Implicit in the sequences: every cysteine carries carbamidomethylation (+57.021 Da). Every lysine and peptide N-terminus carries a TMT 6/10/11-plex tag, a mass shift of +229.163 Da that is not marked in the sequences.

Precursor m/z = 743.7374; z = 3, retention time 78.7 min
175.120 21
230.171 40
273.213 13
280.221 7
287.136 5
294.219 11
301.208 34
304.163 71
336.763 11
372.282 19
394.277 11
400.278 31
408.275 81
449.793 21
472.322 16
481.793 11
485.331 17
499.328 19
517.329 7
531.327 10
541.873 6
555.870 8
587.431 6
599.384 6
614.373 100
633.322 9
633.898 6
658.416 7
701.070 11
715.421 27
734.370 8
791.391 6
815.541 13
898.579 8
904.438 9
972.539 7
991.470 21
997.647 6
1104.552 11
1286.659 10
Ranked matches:
- KIDM[+15.9949]VISSM[+15.9949]TITDER - confident, 99%
Modifications: oxidation on M4 and oxidation on M9 | Molecular formula: C88[13C]8H167N21[15N]2O32S2 | Mass error: +4.7 ppm | Matched intensity: 46% | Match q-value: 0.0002 | Protein: Extracellular solute-binding protein family 3 (Dhaf_3796, B8FRQ2) | Measured neutral mass: 2228.190 Da
Matched peaks:
* 175.120 = y1
* 304.163 = y2
* 633.322 = y5
* 734.370 = y6
* 587.431 = b1
* 294.219 = b1++
* 815.541 = b3
* 408.275 = b3++
* 481.793 = b4++
* 531.327 = b5++
* 287.136 = y2-NH3
* 904.438 = y8-CH4SO
* 991.470 = y9-CH4SO
* 1104.552 = y10-CH4SO
* 898.579 = b4-CH4SO
* 997.647 = b5-CH4SO
* 230.171 = tag ion

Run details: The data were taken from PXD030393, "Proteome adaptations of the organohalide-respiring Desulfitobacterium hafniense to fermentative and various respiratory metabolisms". The sample was prepared from Desulfitobacterium hafniense DCB-2. Sample conditions: strain: DCB-2; material: cells; extract: OFF-Gel peptide fraction; fraction: 02. Digested with trypsin. Acquired on Orbitrap Fusion Lumos with HCD.